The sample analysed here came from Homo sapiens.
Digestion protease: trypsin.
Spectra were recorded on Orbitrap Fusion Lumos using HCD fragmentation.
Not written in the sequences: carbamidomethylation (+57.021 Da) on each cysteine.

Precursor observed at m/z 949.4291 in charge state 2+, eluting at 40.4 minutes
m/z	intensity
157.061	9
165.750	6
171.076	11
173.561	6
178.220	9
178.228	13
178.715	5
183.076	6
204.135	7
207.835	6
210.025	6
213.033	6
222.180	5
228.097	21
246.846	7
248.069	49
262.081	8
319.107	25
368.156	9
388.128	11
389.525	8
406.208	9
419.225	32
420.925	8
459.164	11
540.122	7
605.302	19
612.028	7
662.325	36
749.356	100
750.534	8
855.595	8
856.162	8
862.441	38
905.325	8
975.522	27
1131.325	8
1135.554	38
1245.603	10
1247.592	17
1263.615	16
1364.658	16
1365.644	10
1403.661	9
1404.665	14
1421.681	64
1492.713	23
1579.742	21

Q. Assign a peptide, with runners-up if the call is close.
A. SCASAGTQCLISGWGNTK
Confidence: almost certain

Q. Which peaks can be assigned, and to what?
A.
y(4)	419.225
y(5)	605.302
y(6)	662.325
y(7)	749.356
y(8)	862.441
y(9)	975.522
y(10)	1135.554
y(11)	1263.615
y(12)	1364.658
y(13)	1421.681
y(14)	1492.713
y(15)	1579.742
b(2)	248.069
b(3)	319.107
y(11)-H2O	1245.603
y(13)-H2O	1403.661
y(13)-NH3	1404.665
b(4)-H2O	388.128
b(5)-H2O	459.164
b(9)-H2O	905.325

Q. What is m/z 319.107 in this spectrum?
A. For m/z 319.107, the assignment is b(3): the first 3 residues (SCA), charge 1+.